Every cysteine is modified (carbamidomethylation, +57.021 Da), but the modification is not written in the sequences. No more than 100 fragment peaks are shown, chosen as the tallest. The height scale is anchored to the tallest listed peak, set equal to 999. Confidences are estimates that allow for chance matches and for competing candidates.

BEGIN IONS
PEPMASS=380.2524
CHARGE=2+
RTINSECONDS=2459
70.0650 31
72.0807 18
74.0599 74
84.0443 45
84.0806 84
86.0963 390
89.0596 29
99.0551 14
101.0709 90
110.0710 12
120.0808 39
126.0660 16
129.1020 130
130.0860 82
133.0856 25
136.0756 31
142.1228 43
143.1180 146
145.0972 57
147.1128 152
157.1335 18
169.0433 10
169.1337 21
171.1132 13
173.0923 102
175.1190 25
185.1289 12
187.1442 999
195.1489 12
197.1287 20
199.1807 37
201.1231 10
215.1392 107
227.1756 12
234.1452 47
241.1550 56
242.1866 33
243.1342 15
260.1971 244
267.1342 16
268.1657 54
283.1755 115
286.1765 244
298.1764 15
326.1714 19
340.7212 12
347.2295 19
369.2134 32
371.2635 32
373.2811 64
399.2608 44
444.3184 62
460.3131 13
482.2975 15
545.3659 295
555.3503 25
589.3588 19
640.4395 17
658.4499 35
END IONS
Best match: TLTAIIK
Estimated confidence: 95%
Mods: none
Intensity explained: 77%
Peak assignments:
74.0599 → a1
84.0806 → imm. K-17
86.0963 → imm. L/I
129.1020 → y1-18
130.0860 → y1-17
145.0972 → internal TA-28
147.1128 → y1
157.1335 → internal AI-28
173.0923 → internal TA
185.1289 → internal AI
187.1442 → a2
197.1287 → b2-18
199.1807 → internal II-28
215.1392 → b2
227.1756 → internal II
242.1866 → y2-18
260.1971 → y2
268.1657 → internal LTA-18
286.1765 → internal LTA
298.1764 → b3-18
369.2134 → b4-18
373.2811 → y3
399.2608 → internal LTAI
444.3184 → y4
482.2975 → b5-18
545.3659 → y5
640.4395 → y6-18
658.4499 → y6

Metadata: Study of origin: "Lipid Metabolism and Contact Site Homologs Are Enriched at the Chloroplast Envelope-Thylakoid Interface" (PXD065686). In terms of species, the sample is from Lathyrus oleraceus. Conditions of this sample: material: chloroplast membrane fraction; extract: sucrose gradient membrane fraction, in-gel tryptic digest. Enzyme: trypsin. Instrument = Orbitrap Eclipse.